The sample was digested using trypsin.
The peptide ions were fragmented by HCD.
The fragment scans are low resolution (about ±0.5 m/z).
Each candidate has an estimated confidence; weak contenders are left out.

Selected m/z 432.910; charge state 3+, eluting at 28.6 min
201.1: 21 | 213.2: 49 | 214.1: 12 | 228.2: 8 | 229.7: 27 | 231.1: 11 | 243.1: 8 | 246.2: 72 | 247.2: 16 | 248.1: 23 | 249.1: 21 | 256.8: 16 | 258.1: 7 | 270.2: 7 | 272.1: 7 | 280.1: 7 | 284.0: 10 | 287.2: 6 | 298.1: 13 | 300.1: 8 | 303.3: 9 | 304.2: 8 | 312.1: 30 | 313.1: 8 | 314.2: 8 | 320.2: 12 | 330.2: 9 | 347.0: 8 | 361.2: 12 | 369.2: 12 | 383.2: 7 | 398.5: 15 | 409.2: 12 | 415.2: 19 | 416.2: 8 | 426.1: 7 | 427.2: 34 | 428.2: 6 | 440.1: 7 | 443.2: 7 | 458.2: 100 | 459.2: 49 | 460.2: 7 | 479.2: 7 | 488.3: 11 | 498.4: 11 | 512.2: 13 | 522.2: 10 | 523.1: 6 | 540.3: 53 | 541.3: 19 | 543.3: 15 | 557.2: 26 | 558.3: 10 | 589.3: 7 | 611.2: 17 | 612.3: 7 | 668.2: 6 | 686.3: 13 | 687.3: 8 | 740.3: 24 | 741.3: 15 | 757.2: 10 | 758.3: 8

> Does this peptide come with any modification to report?
The answer is no.

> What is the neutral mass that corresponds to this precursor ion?
Computed: 1295.708 Da. Method: (m/z − 1.00728) × 3.

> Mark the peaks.
246.2: y_2 +VK
361.2: y_3 +D
458.2: y_4 +P
229.7: y_4(2+)
557.2: y_5 +V
686.3: y_6 +E
479.2: y_9(2+) +SIA
243.1: b_3 +GGK
427.2: b_5 +PS
540.3: b_6 +I
611.2: b_7 +A
440.1: y_4-H2O
409.2: b_5-H2O
522.2: b_6-H2O
312.1: a_4
740.3: b_8 or y_7-NH3
428.2: b_5 13C
541.3: b_6 13C
558.3: y_5 13C
612.3: b_7 13C

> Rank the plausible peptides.
GGKPSIAEVPDVK
Est. probability: 99%
Close rivals: none in contention

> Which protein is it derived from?
Putative carbonic anhydrase-like protein YbcF (ybcF, O34823), residues 152 to 164.

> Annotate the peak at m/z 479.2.
Peak at m/z 479.2, assigned y_9(2+): the last 9 residues (SIAEVPDVK), charge 2+.